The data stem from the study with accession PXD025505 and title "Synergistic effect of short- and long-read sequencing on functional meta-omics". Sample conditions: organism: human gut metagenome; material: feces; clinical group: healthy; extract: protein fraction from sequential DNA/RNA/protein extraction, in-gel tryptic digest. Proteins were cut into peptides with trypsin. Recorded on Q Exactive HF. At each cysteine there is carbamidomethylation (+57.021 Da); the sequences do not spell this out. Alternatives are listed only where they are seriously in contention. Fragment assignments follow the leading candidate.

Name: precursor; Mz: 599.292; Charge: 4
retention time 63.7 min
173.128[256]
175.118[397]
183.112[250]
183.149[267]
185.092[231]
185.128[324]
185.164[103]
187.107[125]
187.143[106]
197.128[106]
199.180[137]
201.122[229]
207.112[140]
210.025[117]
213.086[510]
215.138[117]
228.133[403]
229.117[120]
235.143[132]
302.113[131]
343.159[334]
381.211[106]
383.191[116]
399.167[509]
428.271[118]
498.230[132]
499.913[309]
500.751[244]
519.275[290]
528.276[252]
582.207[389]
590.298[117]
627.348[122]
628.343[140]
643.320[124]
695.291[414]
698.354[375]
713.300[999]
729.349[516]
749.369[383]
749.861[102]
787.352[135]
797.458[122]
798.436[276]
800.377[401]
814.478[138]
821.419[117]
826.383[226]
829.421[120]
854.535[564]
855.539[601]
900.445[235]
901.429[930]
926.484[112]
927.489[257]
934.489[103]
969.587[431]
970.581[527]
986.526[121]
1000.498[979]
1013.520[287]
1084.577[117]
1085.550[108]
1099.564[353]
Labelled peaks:
* 713.300 = b7
* 1000.498 = y9
* 901.429 = y8
* 729.349 = y6
* 399.167 = int(PDW)
* 695.291 = b7-H2O
* 800.377 = y7
* 175.118 = y1
* 582.207 = b6-H2O
* 749.369 = y13++
* 1099.564 = y10
* 499.913 = y13+++
* 500.751 = y9++
* 826.383 = b8
* 498.230 = int(PDWV)
* 643.320 = y11++
Best candidate: HTCGGSLIAPDWVVTAGHCISR (90%)
Modified residues: only the fixed ones | Cleavages seen: 10 of 21 | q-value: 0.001 | Observed mass: 2393.139 Da | Order not fixed by the main ion series: H1-L7, P10-D11, G17-S21